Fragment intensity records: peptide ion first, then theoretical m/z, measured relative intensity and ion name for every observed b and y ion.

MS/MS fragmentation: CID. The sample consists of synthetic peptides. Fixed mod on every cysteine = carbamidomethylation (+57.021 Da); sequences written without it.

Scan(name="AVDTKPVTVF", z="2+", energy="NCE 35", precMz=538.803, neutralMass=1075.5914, peakList=[(166.0863,190,"y1"),(171.1128,100,"b2"),(265.1547,120,"y2"),(286.1397,40,"b3"),(345.7129,40,"y6^2"),(366.2024,50,"y3"),(387.1874,180,"b4"),(406.7292,50,"b8^2"),(453.7502,50,"y8^2"),(456.2635,420,"b9^2"),(465.2708,20,"y4"),(503.2844,70,"y9^2"),(515.2824,250,"b5"),(562.3235,240,"y5"),(612.3351,10,"b6"),(690.4185,70,"y6"),(711.4036,120,"b7"),(791.4662,90,"y7"),(812.4512,350,"b8"),(906.4931,719,"y8"),(911.5197,999,"b9")])

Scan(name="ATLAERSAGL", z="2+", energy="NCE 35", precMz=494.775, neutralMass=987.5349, peakList=[(173.0921,80,"b2"),(189.1234,190,"y2"),(252.1505,10,"y5^2"),(260.1605,40,"y3"),(286.1761,90,"b3"),(316.6718,50,"y6^2"),(321.6821,30,"b6^2"),(347.1925,70,"y4"),(352.1903,20,"y7^2"),(357.2133,170,"b4"),(365.1981,30,"b7^2"),(400.7167,50,"b8^2"),(408.7323,999,"y8^2"),(429.2274,370,"b9^2"),(459.2562,160,"y9^2"),(486.2558,480,"b5"),(503.2936,170,"y5"),(632.3362,599,"y6"),(642.3569,170,"b6"),(703.3734,799,"y7"),(729.3890,100,"b7"),(800.4261,519,"b8"),(816.4574,450,"y8"),(857.4476,180,"b9")])

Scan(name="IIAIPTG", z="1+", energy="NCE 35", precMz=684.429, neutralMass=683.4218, peakList=[(227.1754,210,"b2"),(274.1397,999,"y3"),(298.2125,649,"b3"),(387.2238,70,"y4"),(411.2966,949,"b4"),(458.2609,50,"y5"),(508.3493,40,"b5"),(571.3450,20,"y6"),(609.3970,60,"b6")])

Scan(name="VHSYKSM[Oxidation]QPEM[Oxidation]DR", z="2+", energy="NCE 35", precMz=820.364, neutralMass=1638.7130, peakList=[(237.1346,187,"b2"),(324.1666,187,"b3"),(437.1813,62,"y3"),(469.6890,187,"y7^2"),(487.2299,62,"b4"),(615.3250,187,"b5"),(663.2767,687,"y5"),(702.3569,999,"b6"),(770.8296,250,"y12^2"),(791.3352,187,"y6"),(849.3923,62,"b7"),(938.3706,125,"y7"),(977.4509,375,"b8"),(1025.4027,749,"y8"),(1153.4977,187,"y9"),(1203.5463,125,"b10"),(1316.5609,250,"y10"),(1403.5930,437,"y11"),(1465.6086,250,"b12")])

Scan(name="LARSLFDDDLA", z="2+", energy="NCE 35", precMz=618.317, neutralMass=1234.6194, peakList=[(203.1390,20,"y2"),(341.2296,60,"b3"),(428.2616,10,"b4"),(433.1929,40,"y4"),(459.7376,30,"b8^2"),(517.2511,300,"b9^2"),(541.3456,90,"b5"),(548.2198,30,"y5"),(561.7749,40,"y10^2"),(573.7931,999,"b10^2"),(688.4141,100,"b6"),(695.2883,40,"y6"),(803.4410,70,"b7"),(895.4044,80,"y8"),(918.4680,60,"b8"),(1033.4949,330,"b9"),(1051.5055,20,"y9"),(1146.5790,10,"b10")])

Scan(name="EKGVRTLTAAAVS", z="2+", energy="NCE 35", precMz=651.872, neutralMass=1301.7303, peakList=[(414.2347,10,"b4"),(443.2613,30,"b8^2"),(478.7798,10,"b9^2"),(514.2984,50,"b10^2"),(519.2773,30,"y6"),(523.3036,10,"y11^2"),(549.8170,370,"b11^2"),(570.3358,20,"b5"),(587.3511,20,"y12^2"),(599.3511,999,"b12^2"),(632.3614,20,"y7"),(784.4676,30,"b7"),(885.5153,20,"b8"),(889.5101,10,"y9"),(956.5524,30,"b9"),(1027.5895,40,"b10"),(1045.6000,30,"y11"),(1098.6266,50,"b11")])

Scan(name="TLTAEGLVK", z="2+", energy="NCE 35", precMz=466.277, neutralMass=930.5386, peakList=[(215.1390,285,"b2"),(316.1867,32,"b3"),(359.2653,32,"y3"),(416.2867,32,"y4"),(545.3293,32,"y5"),(616.3665,95,"y6"),(717.4141,999,"y7"),(785.4404,16,"b8")])

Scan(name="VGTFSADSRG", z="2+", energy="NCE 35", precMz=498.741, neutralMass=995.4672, peakList=[(258.1448,166,"b3"),(319.1725,500,"y3"),(370.1721,55,"y7^2"),(405.2133,166,"b4"),(420.6960,444,"y8^2"),(434.1994,389,"y4"),(449.2067,111,"y9^2"),(461.2249,333,"b9^2"),(505.2365,222,"y5"),(563.2824,111,"b6"),(592.2686,999,"y6"),(678.3093,166,"b7"),(739.3369,500,"y7"),(840.3846,166,"y8"),(897.4061,166,"y9")])

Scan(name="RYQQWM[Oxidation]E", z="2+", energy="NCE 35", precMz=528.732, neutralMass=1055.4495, peakList=[(295.0958,375,"y2"),(320.1717,73,"b2"),(381.6877,114,"b5^2"),(448.2303,312,"b3"),(455.2054,999,"b6^2"),(481.1751,364,"y3"),(576.2889,437,"b4"),(609.2337,208,"y4"),(737.2923,42,"y5"),(762.3682,583,"b5"),(909.4036,448,"b6")])